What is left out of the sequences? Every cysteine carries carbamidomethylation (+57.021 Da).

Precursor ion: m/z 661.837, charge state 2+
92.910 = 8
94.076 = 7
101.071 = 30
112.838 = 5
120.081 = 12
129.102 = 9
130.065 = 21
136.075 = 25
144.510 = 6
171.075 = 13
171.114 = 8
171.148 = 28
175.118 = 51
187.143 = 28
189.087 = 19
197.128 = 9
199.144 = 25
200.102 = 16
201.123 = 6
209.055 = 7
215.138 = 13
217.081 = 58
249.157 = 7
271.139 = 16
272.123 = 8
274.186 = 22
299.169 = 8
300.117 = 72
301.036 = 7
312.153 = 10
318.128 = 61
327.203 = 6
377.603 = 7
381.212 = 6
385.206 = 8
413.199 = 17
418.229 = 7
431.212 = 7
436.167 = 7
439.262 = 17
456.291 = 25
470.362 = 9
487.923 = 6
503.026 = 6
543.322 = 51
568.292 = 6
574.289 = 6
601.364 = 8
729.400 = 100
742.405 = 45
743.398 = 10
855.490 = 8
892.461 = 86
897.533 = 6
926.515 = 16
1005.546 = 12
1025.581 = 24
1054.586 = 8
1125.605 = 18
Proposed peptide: TDTLYWSPALR
How sure: 0.99
Calculated mass: 1321.6667 Da | Matched intensity: 57% | Cleavages seen: 7 of 10 | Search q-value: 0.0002 | Protein: histidine kinase (NITMOv2_0173, A0A0K2G6N9) | Protein's organism: Nitrospira moscoviensis | Stretches of unproven order: T1-D2, P8-L10
Labelled peaks:
mz,ion
729.400,y6
892.461,y7
300.117,b3-H2O
318.128,b3
217.081,b2
543.322,y5
175.118,y1
187.143,int. TL-CO
456.291,y4
136.075,Imm-Y
189.087,a2
439.262,y4-NH3
413.199,b4-H2O
215.138,int. TL
1005.546,y8
197.128,int. TL-H2O
431.212,b4

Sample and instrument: Sample organism: Nitrospira moscoviensis. Sample conditions: run type: fraction series; strain: M-1; genome: NZ_CP011801.1; material: cells; medium: NOB mineral salts medium with nitrite; setting: membrane bioreactor, steady state; extract: soluble protein fraction, high pH reversed-phase fractionated; fraction: high pH fraction 5. Peptides were generated by digestion with trypsin. The instrument used was Q Exactive.